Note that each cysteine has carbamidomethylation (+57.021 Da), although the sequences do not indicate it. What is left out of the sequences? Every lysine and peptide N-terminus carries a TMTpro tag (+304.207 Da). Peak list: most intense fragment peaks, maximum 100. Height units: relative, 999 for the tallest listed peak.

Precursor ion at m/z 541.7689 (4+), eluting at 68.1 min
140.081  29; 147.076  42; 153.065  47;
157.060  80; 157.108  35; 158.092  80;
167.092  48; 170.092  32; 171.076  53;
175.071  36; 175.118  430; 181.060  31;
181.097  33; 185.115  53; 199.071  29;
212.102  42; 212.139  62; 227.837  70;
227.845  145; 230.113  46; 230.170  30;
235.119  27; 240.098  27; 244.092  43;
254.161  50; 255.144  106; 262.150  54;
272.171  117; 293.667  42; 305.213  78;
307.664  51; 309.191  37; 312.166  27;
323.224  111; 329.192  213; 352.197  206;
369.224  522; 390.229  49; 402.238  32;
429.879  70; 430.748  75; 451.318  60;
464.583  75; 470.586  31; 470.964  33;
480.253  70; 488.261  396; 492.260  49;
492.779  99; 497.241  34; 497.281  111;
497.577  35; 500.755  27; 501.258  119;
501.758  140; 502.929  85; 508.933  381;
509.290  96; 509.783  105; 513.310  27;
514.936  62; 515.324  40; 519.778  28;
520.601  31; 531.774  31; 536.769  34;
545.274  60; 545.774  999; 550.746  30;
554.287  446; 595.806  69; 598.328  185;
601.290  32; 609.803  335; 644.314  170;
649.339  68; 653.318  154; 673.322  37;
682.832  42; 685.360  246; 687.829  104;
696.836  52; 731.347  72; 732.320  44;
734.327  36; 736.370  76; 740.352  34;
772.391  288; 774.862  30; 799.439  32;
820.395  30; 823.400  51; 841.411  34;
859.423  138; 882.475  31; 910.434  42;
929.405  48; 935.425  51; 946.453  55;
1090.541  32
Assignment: RAPSSGDDQSSSSTQPPR
Confidence: very strong
Matched intensity: 58%
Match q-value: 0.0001
Protein: Chromatin remodeling regulator CECR2 (CECR2, Q9BXF3)
Location: 602-619
Observed mass: 2163.046 Da
Stretches of unproven order: R1-S5
Fragment matches:
- 147.076: SS-CO internal
- 157.060: SS-H2O internal
- 157.108: y1-H2O
- 158.092: y1-NH3
- 175.071: SS internal
- 175.118: y1
- 185.115: y3++
- 212.102: TQ-H2O internal
- 230.113: TQ internal
- 244.092: DQ internal
- 254.161: y2-H2O
- 255.144: y2-NH3
- 272.171: y2
- 305.213: tag ion
- 352.197: y3-NH3
- 369.224: y3
- 402.238: b5++
- 430.748: b6++
- 480.253: y4-NH3
- 488.261: b7++
- 497.281: y4
- 515.324: b2-NH3
- 536.769: b8-H2O++
- 545.774: b8++
- 598.328: y5
- 601.290: b9-NH3++
- 609.803: b9++
- 644.314: b10-H2O++
- 653.318: b10++
- 685.360: y6
- 687.829: b11-H2O++
- 696.836: b11++
- 731.347: b12-H2O++
- 740.352: b12++
- 772.391: y7
- 774.862: b13-H2O++
- 841.411: y8-H2O
- 859.423: y8
- 946.453: y9
- 1090.541: b8

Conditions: The sample derives from Homo sapiens. Recorded for this sample: method: TMTpro 18-plex, Orbitrap HCD MS2. Digest: trypsin. How were the ions fragmented? By HCD.